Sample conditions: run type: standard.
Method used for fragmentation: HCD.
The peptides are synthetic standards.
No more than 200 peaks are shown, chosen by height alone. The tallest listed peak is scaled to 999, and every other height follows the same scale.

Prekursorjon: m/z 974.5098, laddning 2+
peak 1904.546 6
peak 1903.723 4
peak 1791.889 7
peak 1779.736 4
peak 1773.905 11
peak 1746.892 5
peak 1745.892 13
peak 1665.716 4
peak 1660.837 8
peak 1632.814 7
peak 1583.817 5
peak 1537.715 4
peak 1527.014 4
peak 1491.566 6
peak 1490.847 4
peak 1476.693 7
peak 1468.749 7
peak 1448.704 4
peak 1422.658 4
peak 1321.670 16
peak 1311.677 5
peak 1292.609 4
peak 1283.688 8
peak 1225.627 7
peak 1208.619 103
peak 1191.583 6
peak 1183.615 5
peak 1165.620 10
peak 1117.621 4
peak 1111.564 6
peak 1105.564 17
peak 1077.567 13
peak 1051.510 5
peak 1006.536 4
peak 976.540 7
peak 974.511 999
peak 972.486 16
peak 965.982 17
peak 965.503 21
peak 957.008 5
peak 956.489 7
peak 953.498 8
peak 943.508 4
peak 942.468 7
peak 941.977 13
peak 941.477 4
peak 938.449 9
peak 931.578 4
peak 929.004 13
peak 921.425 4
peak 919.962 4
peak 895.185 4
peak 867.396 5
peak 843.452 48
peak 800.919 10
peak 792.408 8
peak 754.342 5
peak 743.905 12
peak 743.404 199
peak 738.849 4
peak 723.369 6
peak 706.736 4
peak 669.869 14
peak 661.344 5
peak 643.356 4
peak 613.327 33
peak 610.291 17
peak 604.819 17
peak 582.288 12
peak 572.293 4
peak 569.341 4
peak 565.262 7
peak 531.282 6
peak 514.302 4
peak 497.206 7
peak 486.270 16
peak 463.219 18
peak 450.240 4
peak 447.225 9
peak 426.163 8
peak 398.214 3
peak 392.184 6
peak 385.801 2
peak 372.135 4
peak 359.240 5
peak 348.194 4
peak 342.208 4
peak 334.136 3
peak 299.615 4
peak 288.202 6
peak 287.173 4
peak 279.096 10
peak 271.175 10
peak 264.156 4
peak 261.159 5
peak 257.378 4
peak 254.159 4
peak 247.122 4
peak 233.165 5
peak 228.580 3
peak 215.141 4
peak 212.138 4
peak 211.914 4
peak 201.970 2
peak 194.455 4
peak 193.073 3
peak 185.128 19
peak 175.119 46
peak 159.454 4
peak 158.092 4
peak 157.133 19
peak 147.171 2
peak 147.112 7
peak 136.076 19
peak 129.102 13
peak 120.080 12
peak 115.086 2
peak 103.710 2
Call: ALYDFLPREPC(cam)NLALR
ID confidence: firm
Competing matches: n/a
Modified residues: carbamidomethylation on C11; Formula: C88H138N24O24S; Cleavages seen: 11 of 15; Stretches of unproven order: A1-L2, P7-R8, P10-N12
What each peak is:
175.119  y1
288.202  y2
359.240  y3
843.452  y7
972.486  y8
1225.627  y10
613.327  y10++
669.869  y11++
743.404  y12++
800.919  y13++
185.128  b2
348.194  b3
463.219  b4
610.291  b5
723.369  b6
976.540  b8
1105.564  b9
1476.693  b12
738.849  b12++
1660.837  b14
1773.905  b15
158.092  y1-NH3
271.175  y2-NH3
342.208  y3-NH3
569.341  y5-NH3
1111.564  y9-NH3
1208.619  y10-NH3
604.819  y10-NH3++
1468.749  y12-NH3
1583.817  y13-NH3
792.408  y13-NH3++
1745.892  y14-H2O
157.133  a2
582.288  a5
1077.567  a9
1448.704  a12
1632.814  a14
965.503  prec-H2O++
965.982  prec-NH3++
974.511  prec++
233.165  internal FL-CO
254.159  internal PR
261.159  internal FL
279.096  internal YD
372.135  internal PC(cam)N
392.184  internal LYD
426.163  internal YDF
120.080  Imm-F
136.076  Imm-Y
743.905  y12++ isotope
1746.892  y14-H2O isotope